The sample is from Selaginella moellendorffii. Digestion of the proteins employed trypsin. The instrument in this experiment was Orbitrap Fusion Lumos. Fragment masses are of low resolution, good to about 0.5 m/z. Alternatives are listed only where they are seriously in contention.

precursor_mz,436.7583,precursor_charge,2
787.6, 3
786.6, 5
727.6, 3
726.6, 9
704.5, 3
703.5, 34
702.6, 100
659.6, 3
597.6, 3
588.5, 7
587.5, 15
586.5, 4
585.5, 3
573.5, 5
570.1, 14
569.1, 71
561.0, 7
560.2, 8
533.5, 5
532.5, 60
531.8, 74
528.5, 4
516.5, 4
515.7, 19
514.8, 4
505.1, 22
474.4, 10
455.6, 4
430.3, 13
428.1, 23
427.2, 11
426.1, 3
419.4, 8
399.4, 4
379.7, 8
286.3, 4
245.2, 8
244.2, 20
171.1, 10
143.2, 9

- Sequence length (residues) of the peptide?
  Peptide length = 8 residues.

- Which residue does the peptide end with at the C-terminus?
  Lysine (K).

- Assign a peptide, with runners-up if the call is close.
  GLDIEVVK
Est. probability: 0.99

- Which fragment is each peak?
  474.4 (y4), 587.5 (y5), 702.6 (y6), 171.1 (b2), 286.3 (b3), 528.5 (b5), 726.6 (b7), 143.2 (a2), 428.1 (p-H2O 2+), 588.5 (y5 iso1), 703.5 (y6 iso1), 727.6 (b7 iso1)